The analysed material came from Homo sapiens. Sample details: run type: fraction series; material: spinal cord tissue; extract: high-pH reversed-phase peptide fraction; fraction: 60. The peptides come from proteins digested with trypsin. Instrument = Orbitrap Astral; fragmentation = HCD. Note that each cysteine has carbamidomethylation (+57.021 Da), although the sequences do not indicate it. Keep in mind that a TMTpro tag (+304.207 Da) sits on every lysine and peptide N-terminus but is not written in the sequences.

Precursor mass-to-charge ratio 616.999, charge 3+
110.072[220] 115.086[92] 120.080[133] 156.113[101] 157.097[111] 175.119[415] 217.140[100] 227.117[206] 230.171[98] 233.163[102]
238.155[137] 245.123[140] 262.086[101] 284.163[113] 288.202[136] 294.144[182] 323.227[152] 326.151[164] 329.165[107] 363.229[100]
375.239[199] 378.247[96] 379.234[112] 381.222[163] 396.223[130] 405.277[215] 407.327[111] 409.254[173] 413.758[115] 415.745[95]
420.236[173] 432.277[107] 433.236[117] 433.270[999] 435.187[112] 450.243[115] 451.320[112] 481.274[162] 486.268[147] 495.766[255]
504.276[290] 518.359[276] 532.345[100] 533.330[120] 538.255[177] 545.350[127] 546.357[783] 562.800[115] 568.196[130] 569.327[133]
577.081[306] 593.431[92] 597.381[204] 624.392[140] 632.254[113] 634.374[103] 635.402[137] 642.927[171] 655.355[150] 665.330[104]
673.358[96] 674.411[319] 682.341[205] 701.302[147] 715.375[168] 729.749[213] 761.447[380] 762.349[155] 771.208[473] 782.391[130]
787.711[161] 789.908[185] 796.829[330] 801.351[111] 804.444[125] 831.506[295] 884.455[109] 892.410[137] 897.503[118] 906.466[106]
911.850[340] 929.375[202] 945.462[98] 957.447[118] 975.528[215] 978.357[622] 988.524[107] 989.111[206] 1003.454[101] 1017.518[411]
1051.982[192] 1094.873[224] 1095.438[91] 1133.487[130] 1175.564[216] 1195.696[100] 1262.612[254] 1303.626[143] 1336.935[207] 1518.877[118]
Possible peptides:
* QLQSLT(-h2o)CDLESLR (85%)
Elemental formula: C72[13C]7H134N20[15N]2O26S
Matched intensity: 26%
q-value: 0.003
Residues whose order the peaks leave open: L5-T6, C7-L9
Labelled peaks: 175.12 (y1) | 288.20 (y2) | 375.24 (y3) | 405.28 (a1) | 433.27 (b1) | 486.27 (y4-H2O) | 504.28 (y4) | 518.36 (a2) | 546.36 (b2) | 674.41 (b3) | 761.45 (b4) | 892.41 (y7) | 957.45 (y8-H2O) | 1175.56 (y10) | 1303.63 (y11)